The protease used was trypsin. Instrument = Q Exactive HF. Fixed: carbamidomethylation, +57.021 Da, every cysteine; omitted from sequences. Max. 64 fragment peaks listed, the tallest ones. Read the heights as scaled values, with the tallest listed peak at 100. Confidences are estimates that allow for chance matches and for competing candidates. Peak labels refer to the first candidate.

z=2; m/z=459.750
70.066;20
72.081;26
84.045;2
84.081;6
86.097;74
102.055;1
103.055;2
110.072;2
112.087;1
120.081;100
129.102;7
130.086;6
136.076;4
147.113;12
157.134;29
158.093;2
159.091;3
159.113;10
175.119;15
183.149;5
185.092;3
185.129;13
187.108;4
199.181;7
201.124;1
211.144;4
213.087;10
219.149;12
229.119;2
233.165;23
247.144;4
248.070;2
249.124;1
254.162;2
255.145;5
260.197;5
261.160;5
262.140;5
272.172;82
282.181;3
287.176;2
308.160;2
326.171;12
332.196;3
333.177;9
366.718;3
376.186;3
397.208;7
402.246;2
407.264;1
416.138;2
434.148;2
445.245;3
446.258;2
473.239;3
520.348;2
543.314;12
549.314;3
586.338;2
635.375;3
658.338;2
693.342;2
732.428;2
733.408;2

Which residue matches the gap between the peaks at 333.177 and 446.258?
That is a gap of 113.081, so it matches leucine or isoleucine (L/I) (residue mass 113.084).

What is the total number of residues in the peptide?
Residue count: 8.

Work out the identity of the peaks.
147.113 [y1], 262.140 [y2], 333.177 [y3], 446.258 [y4], 543.314 [y5], 658.338 [y6], 261.160 [b2], 376.186 [b3], 473.239 [b4], 129.102 [y1-H2O], 130.086 [y1-NH3], 233.165 [a2], 445.245 [a4], 157.134 [int. LA-CO], 183.149 [int. PL-CO], 185.092 [int. DP-CO], 185.129 [int. LA], 201.124 [int. LD-CO], 211.144 [int. PL], 213.087 [int. DP], 229.119 [int. LD], 282.181 [int. PLA], 326.171 [int. LDP], 397.208 [int. DPLA], 70.066 [immonium P], 84.081 [immonium K-NH3], 86.097 [immonium L/I], 120.081 [immonium F]

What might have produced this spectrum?
FLDPLADK
P(correct): 0.99
Alternative assignments: none close

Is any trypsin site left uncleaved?
None were missed.

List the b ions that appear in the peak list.
b2, b3 and b4.